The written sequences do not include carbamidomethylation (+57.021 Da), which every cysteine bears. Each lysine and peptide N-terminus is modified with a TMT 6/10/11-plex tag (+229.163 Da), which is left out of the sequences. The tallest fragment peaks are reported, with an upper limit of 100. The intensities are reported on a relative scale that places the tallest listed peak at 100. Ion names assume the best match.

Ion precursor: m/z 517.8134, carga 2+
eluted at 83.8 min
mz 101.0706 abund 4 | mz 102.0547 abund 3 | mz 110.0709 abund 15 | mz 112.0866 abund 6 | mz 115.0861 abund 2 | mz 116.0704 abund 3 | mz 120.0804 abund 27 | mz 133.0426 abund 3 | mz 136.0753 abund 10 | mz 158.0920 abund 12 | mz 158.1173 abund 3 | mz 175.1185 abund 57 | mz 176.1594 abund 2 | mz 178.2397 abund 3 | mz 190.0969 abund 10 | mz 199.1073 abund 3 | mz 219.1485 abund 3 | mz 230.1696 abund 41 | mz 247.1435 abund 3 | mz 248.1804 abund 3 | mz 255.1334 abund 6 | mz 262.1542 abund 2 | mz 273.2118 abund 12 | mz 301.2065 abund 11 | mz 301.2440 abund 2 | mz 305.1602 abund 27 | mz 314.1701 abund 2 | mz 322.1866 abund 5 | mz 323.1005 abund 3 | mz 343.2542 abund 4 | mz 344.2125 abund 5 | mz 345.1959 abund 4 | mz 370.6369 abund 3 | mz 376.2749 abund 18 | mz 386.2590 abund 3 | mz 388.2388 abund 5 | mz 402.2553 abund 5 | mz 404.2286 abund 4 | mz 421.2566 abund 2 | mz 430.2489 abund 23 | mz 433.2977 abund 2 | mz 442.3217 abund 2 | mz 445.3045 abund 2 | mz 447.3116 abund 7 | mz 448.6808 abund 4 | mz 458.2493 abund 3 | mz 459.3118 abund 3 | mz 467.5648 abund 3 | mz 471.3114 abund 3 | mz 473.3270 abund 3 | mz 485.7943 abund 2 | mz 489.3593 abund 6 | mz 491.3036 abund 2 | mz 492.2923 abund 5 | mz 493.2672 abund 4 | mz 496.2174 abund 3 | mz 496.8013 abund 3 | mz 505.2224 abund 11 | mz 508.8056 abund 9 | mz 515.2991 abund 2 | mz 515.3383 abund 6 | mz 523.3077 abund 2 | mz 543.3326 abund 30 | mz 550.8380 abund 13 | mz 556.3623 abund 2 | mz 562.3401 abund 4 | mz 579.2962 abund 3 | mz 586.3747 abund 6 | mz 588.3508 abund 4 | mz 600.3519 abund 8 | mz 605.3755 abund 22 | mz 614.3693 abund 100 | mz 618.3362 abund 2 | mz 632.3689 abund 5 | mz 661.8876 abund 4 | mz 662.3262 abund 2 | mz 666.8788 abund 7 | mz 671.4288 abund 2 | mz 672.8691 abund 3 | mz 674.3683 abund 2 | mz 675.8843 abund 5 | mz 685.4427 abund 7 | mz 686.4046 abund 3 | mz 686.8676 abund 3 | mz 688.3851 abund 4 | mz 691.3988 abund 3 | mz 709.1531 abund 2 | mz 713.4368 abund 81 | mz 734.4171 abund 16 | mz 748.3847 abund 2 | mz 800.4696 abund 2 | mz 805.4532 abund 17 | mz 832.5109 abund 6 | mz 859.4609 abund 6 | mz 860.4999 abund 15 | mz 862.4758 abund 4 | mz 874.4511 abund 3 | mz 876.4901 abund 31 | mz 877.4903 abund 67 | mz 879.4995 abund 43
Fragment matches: 175.1185 y1 +R, 322.1866 y2 +F, 421.2566 y3 +V, 492.2923 y4 +A, 605.3755 y5 +L, 734.4171 y6 +E, 301.2065 b1 +A, 430.2489 b2 +E, 543.3326 b3 +L, 614.3693 b4 +A, 713.4368 b5 +V, 860.4999 b6 +F, 158.0920 y1-NH3, 305.1602 y2-NH3, 404.2286 y3-NH3, 588.3508 y5-NH3, 273.2118 a1, 402.2553 a2, 515.3383 a3, 586.3747 a4, 685.4427 a5, 832.5109 a6, 508.8056 prec-H2O++, 219.1485 int(VF-CO), 247.1435 int(VF), 314.1701 int(ELA), 102.0547 Imm-E, 112.0866 Imm-R-NH3, 120.0804 Imm-F, 230.1696 intact tag
Top hit: AELAVFR 0.99
Modifications: only the fixed ones
Elemental formula: C45[13C]4H80N11[15N]O12
Monoisotopic mass: 1033.6123 Da
Mass error: -0.1 ppm
Explained intensity: 56%
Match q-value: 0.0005
Protein: Mannosidase alpha class 2C member 1 (MAN2C1, A0ABI7ZXG2)
Residues: 175-181
Protein's organism: Felis catus
Measured neutral mass: 1033.612 Da
Stretches of unproven order: none

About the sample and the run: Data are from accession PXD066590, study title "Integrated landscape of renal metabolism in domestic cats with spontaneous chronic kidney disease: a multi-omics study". Organism: Felis catus. Conditions of this sample: material: kidney cortex. The peptides result from digestion with trypsin. The spectra were recorded on Orbitrap Fusion Lumos.